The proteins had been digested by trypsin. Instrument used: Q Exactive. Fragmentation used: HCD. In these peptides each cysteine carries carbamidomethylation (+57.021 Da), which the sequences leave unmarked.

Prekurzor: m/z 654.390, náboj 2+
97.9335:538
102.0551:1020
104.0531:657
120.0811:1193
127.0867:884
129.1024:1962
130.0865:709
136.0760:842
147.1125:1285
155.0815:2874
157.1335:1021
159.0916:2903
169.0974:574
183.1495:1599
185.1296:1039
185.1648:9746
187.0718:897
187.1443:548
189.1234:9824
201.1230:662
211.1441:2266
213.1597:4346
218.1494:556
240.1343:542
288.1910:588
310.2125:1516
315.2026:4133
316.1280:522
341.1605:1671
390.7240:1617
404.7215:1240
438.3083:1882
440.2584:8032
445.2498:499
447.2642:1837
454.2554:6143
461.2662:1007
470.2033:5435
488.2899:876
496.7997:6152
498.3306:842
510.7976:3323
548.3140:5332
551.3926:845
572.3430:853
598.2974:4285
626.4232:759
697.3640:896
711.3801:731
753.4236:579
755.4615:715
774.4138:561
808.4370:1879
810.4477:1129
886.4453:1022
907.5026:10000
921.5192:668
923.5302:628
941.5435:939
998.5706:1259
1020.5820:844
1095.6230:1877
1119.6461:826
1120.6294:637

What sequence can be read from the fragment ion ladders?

Precursor (2+) at m/z 654.390: neutral mass 1306.765 Da.

From a start of water plus a proton (19.018), the y ions read from the C-terminal end:
y2 189.1234: +170.1056 = a mass that would fit A + V, or G + L/I
y3 288.1910: +99.0676 = V
y5 498.3306: +210.1396 = a mass that would fit L/I + P
y6 626.4232: +128.0926 = K
y7 755.4615: +129.0383 = E
y8 941.5435: +186.0820 = W
y9 998.5706: +57.0271 = G
y10 1095.6230: +97.0524 = P
Remaining mass between the last y ion and MH+: 212.15 = a mass that would fit L/I + V

The b ladder begins at 1.007 (a proton) and is read from the N-terminus:
b2 213.1597: +212.1524 = a mass that would fit L/I + V
b3 310.2125: +97.0528 = P
b 810.4477: +500.2352 = an unread stretch
b 907.5026: +97.0549 = P
b 1020.5820: +113.0794 = L/I
b 1119.6461: +99.0641 = V
Mass difference, last b ion to MH+ minus H2O: 170.12 = a mass that would fit A + V, or G + L/I

Reading, N- to C-terminus: [gap 212.1524]PGWEKPLV[gap 170.1056] (unresolved stretches are given as masses). L stands for leucine or isoleucine, which have the same mass.

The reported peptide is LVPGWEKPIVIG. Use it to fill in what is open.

LV weighs 212.152, for the gap of 212.1524.
IG weighs 170.106, for the gap of 170.1056.
The whole peptide comes to 1306.765 Da, against 1306.765 measured.

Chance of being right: 0.99
Labelled peaks:
102.0551	immonium E
127.0867	int PG-CO
155.0815	int PG
159.0916	immonium W
183.1495	int PI-CO
185.1648	a2
189.1234	y2
211.1441	int PI
213.1597	b2
288.1910	y3
310.2125	b3
316.1280	int WE
341.1605	int PGW
438.3083	int KPIV
445.2498	b8-H2O++
454.2554	b8++
470.2033	int PGWE
498.3306	y5
510.7976	b9++
548.3140	y10++
598.2974	int PGWEK
626.4232	y6
755.4615	y7
810.4477	b7
907.5026	b8
923.5302	y8-H2O
941.5435	y8
998.5706	y9
1020.5820	b9
1095.6230	y10
1119.6461	b10